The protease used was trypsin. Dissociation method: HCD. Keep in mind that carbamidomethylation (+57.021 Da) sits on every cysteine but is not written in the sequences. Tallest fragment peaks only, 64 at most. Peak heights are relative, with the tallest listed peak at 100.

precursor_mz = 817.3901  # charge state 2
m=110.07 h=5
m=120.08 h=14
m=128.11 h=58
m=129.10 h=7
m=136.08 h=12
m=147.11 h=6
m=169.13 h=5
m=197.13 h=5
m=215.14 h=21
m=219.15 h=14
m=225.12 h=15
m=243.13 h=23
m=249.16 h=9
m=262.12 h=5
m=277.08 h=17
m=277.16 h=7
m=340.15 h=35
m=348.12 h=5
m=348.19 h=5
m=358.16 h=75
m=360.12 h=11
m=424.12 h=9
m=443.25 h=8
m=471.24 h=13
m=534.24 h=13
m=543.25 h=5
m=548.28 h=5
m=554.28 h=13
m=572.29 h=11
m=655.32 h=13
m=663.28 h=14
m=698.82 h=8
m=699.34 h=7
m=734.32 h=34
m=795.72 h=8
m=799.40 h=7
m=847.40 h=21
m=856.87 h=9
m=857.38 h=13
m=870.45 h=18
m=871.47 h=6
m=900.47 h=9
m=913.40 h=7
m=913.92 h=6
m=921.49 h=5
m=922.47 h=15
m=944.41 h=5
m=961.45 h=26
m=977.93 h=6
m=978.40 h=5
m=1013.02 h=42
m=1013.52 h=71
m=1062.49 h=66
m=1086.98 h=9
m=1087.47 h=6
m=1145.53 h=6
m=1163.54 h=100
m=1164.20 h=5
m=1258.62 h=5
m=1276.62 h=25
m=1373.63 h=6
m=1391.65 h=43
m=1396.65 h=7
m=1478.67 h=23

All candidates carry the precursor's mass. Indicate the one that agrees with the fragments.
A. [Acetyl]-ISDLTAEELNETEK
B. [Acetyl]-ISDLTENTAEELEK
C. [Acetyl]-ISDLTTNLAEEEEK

C
Count of matched b and y ions: 10 for A, 10 for B and 16 for C.

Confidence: 0.99
Matched peaks:
y1+	147.11
y4+	534.24
y5+	663.28
y6+	734.32
y7+	847.40
y8+	961.45
y9+	1062.49
y10+	1163.54
y11+	1276.62
y12+	1391.65
y13+	1478.67
b2+	243.13
b3+	358.16
b4+	471.24
b5+	572.29
b8+	900.47
y1-H2O+	129.10
y10-H2O+	1145.53
y11-H2O+	1258.62
b2-H2O+	225.12
b3-H2O+	340.15
b5-H2O+	554.28
a1+	128.11
a2+	215.14
a4+	443.25